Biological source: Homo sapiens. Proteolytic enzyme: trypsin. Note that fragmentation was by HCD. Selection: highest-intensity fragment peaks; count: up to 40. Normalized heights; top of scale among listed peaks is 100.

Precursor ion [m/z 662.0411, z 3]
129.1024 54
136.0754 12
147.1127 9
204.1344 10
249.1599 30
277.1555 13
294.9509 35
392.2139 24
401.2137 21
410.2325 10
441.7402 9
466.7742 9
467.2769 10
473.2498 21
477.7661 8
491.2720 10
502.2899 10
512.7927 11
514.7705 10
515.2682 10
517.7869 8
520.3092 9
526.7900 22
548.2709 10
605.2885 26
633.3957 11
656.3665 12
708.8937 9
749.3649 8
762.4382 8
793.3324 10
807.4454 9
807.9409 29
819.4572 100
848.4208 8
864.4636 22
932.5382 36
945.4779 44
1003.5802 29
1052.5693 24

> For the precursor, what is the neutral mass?
It is 1983.101 Da, since (m/z − 1.00728) × 3 gives that value.

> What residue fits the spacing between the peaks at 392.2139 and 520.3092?
The gap amounts to 128.0953; the matching residue is lysine (K) at residue mass 128.0950.

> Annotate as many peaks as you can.
147.11 (y1+ +K) | 392.21 (y4+ +GTS) | 520.31 (y5+ +K) | 633.40 (y6+ +L) | 762.44 (y7+ +E) | 819.46 (y8+ +G) | 410.23 (y8++) | 932.54 (y9+ +I) | 466.77 (y9++) | 1003.58 (y10+ +A) | 502.29 (y10++) | 807.45 (y16++) | 864.46 (y17++ +N) | 129.10 (b2++ +KK) | 441.74 (b8++) | 491.27 (b9++ +V) | 1052.57 (b10+ +A) | 526.79 (b10++) | 517.79 (b10-H2O++) | 656.37 (precursor-NH3+++) | 467.28 (y9++ isotope)

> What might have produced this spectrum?
KKNPTPESVAIGELKGTSK, 99%

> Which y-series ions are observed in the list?
y1, y4, y5, y6, y7, y8, y9, y10, y16 and y17.

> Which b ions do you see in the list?
b2, b8, b9 and b10.